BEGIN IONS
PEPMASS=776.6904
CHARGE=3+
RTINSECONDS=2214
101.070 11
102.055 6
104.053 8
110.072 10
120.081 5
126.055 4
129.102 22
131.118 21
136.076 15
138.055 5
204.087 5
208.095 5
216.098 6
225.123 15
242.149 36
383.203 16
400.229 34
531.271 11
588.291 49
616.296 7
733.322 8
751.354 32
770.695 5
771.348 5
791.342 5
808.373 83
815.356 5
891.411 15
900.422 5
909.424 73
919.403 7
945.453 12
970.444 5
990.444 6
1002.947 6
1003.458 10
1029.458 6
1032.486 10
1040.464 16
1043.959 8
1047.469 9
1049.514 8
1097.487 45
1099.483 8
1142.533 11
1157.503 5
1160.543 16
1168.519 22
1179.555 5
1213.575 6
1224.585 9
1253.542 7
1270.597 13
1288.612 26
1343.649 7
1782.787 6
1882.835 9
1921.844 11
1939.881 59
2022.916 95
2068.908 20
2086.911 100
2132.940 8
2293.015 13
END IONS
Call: LQM(+15.99)GTNRGASQAGMTGYGMPRQ
Chance of being right: 0.99
Close rivals: none found
Mods: oxidation on M3 | Calculated monoisotopic mass: 2327.0569 Da | Error: -3.2 ppm | Protein match: Transgelin-2 (Tagln2, Q9WVA4) | Precursor neutral mass: 2327.049 Da | Order taken from the database: L1-Q2, G4-T5, N6-A9, P20-Q22
Identified fragments: 2086.911 [y20], 2022.916 [y20-CH4SO], 808.373 [y7], 909.424 [y8], 1939.881 [y19], 588.291 [y5], 1097.487 [y10], 242.149 [b2], 400.229 [y3], 751.354 [y6], 1288.612 [b13], 1168.519 [y11], 2068.908 [y20-H2O], 1160.543 [b11], 1040.464 [y9], 383.203 [y3-NH3], 225.123 [b2-NH3], 136.076 [Imm-Y], 891.411 [y17^2], 1270.597 [b13-H2O], 945.453 [b9], 101.070 [Imm-Q], 1142.533 [b11-H2O], 531.271 [y4], 1032.486 [b10], 1099.483 [y21-NH3^2], 104.053 [Imm-M], 1043.959 [y20^2], 616.296 [b12^2], 216.098 [internal TN], 1213.575 [b12-H2O], 791.342 [y7-NH3], 770.695 [precursor-H2O^3], 970.444 [y19^2]

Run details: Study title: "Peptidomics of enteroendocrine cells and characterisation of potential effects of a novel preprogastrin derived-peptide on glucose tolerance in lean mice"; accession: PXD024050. The sample analysed here came from Mus musculus. Protease treatment was omitted before the peptides were measured. The instrument was Q Exactive.